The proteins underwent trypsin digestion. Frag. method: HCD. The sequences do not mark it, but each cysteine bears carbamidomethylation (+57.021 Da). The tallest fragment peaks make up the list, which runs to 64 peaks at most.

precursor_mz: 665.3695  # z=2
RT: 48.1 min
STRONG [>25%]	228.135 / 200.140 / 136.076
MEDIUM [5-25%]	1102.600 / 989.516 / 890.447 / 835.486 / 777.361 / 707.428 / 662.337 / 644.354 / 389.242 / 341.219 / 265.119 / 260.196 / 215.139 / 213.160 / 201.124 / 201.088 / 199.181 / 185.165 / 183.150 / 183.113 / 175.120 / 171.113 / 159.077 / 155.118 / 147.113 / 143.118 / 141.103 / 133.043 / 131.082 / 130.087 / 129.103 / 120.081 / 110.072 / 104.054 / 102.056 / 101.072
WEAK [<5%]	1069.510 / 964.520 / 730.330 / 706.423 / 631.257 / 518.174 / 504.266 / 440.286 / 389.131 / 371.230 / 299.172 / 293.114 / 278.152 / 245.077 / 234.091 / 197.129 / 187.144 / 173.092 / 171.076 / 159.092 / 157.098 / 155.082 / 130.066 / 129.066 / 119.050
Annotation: {"200.140": "a2", "228.135": "b2", "989.516": "y9", "341.219": "b3", "890.447": "y8", "1102.600": "y10", "147.113": "y1", "777.361": "y7", "102.056": "immonium E", "185.165": "IV-CO internal", "129.103": "y1-H2O", "662.337": "y6", "130.087": "y1-NH3", "213.160": "IV internal", "260.196": "y2", "159.077": "SA internal", "389.242": "y3", "131.082": "SA-CO internal", "504.266": "y4", "371.230": "y3-H2O", "245.077": "DE internal", "389.131": "DSAD internal", "440.286": "b4"}
Top hit: NIIVIDSADELK (firm, 99%)
Modified residues: none; Calculated monoisotopic mass: 1328.7187 Da; Error: +4.3 ppm; Share of listed intensity explained: 57%; Bond coverage: 9 of 11